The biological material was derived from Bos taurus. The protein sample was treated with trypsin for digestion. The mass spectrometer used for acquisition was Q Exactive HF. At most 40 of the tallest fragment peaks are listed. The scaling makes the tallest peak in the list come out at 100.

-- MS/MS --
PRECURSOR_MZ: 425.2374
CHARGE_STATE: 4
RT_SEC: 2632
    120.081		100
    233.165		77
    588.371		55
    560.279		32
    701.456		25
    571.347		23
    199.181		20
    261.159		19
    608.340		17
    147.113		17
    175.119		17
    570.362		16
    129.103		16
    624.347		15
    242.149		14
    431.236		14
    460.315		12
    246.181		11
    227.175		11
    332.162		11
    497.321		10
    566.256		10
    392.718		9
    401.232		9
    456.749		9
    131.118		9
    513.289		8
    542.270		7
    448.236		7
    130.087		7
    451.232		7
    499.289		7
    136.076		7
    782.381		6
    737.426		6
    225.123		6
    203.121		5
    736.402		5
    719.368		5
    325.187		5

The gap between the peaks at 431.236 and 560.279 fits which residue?
The interval measures 129.043 and matches glutamate (E), residue mass 129.043.

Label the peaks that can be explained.
175.119 y_1 +R, 431.236 y_3 +QQ, 560.279 y_4 +E, 392.718 b_6++, 456.749 b_7++ +Q, 513.289 b_8++ +L, 542.270 y_4-H2O, 448.236 b_7-NH3++

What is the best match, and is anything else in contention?
RKQEELQLLEQQR, high

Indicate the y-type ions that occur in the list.
y1, y3 and y4.

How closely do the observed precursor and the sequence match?
The calculated m/z is 425.2378, so the error is -0.9 ppm.